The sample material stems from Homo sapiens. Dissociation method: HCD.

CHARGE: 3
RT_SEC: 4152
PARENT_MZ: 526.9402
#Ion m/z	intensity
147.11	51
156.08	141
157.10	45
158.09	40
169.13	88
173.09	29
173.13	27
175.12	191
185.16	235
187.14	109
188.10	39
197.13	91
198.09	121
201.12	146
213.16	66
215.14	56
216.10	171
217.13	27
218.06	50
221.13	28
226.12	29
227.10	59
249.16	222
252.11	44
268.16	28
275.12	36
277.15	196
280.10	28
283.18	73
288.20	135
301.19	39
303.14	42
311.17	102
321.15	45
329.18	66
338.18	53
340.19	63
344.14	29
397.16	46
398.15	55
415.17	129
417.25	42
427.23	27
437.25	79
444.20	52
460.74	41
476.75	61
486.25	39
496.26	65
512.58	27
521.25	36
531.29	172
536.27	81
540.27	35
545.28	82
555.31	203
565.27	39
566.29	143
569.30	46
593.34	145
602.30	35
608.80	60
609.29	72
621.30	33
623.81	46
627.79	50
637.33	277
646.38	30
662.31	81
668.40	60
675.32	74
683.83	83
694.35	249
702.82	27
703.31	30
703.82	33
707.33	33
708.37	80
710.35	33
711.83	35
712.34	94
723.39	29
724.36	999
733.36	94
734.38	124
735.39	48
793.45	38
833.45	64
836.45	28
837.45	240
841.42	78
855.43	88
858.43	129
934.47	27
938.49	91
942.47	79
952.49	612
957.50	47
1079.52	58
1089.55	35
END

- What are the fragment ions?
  {"724.36": "y12-H2O(2+)", "952.49": "y8", "185.16": "a2", "175.12": "y1", "593.34": "y5", "288.20": "y2", "415.17": "internal YNH", "733.36": "y12(2+)", "855.43": "y7", "683.83": "y11(2+)", "545.28": "y9(2+)", "536.27": "y9-H2O(2+)", "708.37": "y6", "675.32": "y11-NH3(2+)", "213.16": "b2", "476.75": "y8(2+)", "158.09": "y1-NH3", "602.30": "y10(2+)", "1089.55": "y9", "934.47": "y8-H2O"}

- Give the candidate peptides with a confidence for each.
  LVYNHPFDGTFIR (secure)